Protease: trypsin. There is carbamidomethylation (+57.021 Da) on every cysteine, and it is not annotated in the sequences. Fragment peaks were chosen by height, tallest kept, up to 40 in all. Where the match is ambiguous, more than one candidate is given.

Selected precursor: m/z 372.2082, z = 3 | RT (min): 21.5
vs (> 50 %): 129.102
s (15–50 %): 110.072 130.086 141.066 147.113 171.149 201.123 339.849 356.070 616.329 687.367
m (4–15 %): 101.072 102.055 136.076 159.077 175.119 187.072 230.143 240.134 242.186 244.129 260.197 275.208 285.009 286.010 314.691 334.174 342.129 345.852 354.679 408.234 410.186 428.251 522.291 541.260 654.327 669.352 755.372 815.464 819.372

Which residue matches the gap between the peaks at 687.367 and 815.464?
Observed difference: 128.097. Matching residue: lysine (K). Residue mass: 128.095.

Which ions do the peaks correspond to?
y1 +K 147.113, y2 +K 275.208, y5 +PED 616.329, y6 +A 687.367, y7 +K 815.464, y7++ 408.234, y9++ +DI 522.291, b2 +AD 187.072, b4 +IK 428.251, y1-H2O 129.102, y1-NH3 130.086, y6-H2O 669.352, b7-NH3++ 354.679, a2 159.077, internal PED 342.129, E immonium 102.055

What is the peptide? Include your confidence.
1. ADIKAPEDKK [0.99]